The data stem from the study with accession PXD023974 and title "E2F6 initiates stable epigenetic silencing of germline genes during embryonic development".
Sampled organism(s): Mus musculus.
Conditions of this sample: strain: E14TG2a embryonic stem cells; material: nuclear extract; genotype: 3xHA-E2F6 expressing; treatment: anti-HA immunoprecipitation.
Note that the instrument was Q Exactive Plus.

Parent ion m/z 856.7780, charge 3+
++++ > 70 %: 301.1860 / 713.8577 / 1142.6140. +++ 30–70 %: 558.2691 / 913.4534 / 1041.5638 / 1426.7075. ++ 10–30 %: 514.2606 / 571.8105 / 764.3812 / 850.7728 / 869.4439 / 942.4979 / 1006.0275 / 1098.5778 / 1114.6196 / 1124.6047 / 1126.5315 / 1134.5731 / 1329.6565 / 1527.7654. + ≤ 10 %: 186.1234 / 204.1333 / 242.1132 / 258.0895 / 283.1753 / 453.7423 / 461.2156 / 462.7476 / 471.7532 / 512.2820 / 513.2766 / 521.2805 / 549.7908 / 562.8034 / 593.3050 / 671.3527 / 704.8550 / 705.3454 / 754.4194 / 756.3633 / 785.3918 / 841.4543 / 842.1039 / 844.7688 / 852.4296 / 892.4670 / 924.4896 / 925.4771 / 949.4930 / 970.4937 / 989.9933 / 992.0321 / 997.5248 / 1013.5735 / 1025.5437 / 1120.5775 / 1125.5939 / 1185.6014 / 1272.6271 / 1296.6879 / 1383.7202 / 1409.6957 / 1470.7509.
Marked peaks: 204.1333 = y2 +GK, 301.1860 = y3 +P, 461.2156 = y4 +C[+57.0215], 558.2691 = y5 +P, 671.3527 = y6 +L, 785.3918 = y7 +N, 913.4534 = y9 +GA, 1098.5778 = y11 +GK, 549.7908 = y11++, 1185.6014 = y12 +S, 593.3050 = y12++, 1272.6271 = y13 +S, 1329.6565 = y14 +G, 1426.7075 = y15 +P, 713.8577 = y15++, 754.4194 = b7, 841.4543 = b8 +S, 942.4979 = b9 +T, 471.7532 = b9++, 1041.5638 = b10 +V, 1142.6140 = b11 +T, 571.8105 = b11++, 1296.6879 = b13 +PG, 1383.7202 = b14 +S, 1470.7509 = b15 +S, 1527.7654 = b16 +G, 892.4670 = b19++ +KGA, 949.4930 = b20++ +N, 1006.0275 = b21++ +L, 1134.5731 = b23++ +PC[+57.0215], 186.1234 = y2-H2O, 283.1753 = y3-H2O, 704.8550 = y15-H2O++, 705.3454 = y15-NH3++, 924.4896 = b9-H2O, 925.4771 = b9-NH3, 462.7476 = b9-H2O++, 512.2820 = b10-H2O++, 1124.6047 = b11-H2O, 1125.5939 = b11-NH3, 562.8034 = b11-H2O++, 997.5248 = b21-NH3++, 1013.5735 = a10, 1114.6196 = a11, 850.7728 = p-H2O+++, 242.1132 = internal PGS, 258.0895 = internal PC[+57.0215], 514.2606 = internal PGSSGK
Proposed peptide: SSQVRPVSTVTPGSSGKGANLPC[+57.0215]PGK
Conf.: 0.99
PTMs: carbamidomethylation on C23; Calculated monoisotopic mass: 2567.3126 Da; Precursor mass error: -0.2 ppm; Order not shown by the fragments: S1-V7, G18-A19, G25-K26